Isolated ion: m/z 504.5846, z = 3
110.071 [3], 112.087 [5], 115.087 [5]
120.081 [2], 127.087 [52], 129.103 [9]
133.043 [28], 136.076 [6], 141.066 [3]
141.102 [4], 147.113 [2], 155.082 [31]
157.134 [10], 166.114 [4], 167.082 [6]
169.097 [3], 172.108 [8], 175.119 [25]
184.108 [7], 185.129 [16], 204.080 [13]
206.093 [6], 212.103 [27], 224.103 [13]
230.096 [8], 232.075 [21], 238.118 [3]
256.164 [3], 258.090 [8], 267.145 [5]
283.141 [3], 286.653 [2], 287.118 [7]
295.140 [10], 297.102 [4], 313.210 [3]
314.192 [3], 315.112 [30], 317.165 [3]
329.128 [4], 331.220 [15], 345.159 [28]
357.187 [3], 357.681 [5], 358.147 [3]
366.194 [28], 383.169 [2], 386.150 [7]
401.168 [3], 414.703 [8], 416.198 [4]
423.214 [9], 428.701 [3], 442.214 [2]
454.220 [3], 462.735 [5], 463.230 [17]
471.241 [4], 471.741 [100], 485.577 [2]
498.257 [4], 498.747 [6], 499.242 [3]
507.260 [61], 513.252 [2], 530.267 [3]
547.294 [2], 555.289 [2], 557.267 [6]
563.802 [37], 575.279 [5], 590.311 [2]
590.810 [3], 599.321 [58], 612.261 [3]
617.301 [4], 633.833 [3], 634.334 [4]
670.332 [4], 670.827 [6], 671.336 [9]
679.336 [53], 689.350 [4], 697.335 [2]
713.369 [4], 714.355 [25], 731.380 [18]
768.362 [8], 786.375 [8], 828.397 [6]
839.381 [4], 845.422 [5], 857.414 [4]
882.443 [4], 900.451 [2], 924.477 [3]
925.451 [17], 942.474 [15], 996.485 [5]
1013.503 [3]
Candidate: GPC[Carbamidomethyl]ALAPNPSSERR - 0.99
Theoretical neutral mass: 1510.7311 Da | Precursor mass error: +0.6 ppm
Annotation: [(471.741, "y8^2"), (507.260, "y9^2"), (599.321, "y11^2"), (679.336, "y12^2"), (127.087, "a2"), (563.802, "y10^2"), (155.082, "b2"), (315.112, "b3"), (133.043, "C(cam) immonium"), (366.194, "y6^2"), (345.159, "internal-C[Carbamidomethyl]AL"), (212.103, "internal-PN"), (714.355, "y6-NH3"), (175.119, "y1"), (232.075, "internal-C[Carbamidomethyl]A"), (731.380, "y6"), (463.230, "y8-NH3^2"), (925.451, "y8-NH3"), (185.129, "internal-AL"), (331.220, "y2"), (942.474, "y8"), (204.080, "internal-C[Carbamidomethyl]A-CO"), (157.134, "internal-AL-CO"), (423.214, "y7^2"), (414.703, "y7-NH3^2"), (258.090, "internal-PC[Carbamidomethyl]"), (230.096, "internal-PC[Carbamidomethyl]-CO"), (287.118, "a3"), (184.108, "internal-PN-CO"), (386.150, "b4"), (498.747, "y9-NH3^2"), (670.827, "y12-NH3^2"), (828.397, "y7-NH3"), (557.267, "internal-PSSER"), (996.485, "y9-NH3"), (462.735, "y8-H2O^2"), (357.681, "y6-NH3^2"), (112.087, "R-NH3 immonium"), (845.422, "y7"), (670.332, "y12-H2O^2"), (498.257, "y9-H2O^2"), (329.128, "internal-PC[Carbamidomethyl]A"), (141.102, "internal-AP-CO"), (713.369, "y6-H2O"), (617.301, "y5-NH3"), (297.102, "b3-H2O"), (166.114, "y2^2"), (416.198, "internal-C[Carbamidomethyl]ALA"), (169.097, "internal-AP"), (612.261, "internal-PNPSSE"), (313.210, "y2-H2O"), (314.192, "y2-NH3"), (357.187, "y6-H2O^2"), (256.164, "internal-ALA"), (401.168, "internal-PSSE"), (530.267, "y4-NH3"), (590.810, "y11-NH3^2"), (283.141, "internal-APN"), (590.311, "y11-H2O^2"), (485.577, "y13^3"), (547.294, "y4"), (442.214, "internal-PC[Carbamidomethyl]AL"), (513.252, "internal-PC[Carbamidomethyl]ALA"), (555.289, "y10-NH3^2")]

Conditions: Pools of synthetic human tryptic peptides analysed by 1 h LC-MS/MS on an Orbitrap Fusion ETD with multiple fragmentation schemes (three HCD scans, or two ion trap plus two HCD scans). Fragmentation type: HCD. Material: synthetic peptides.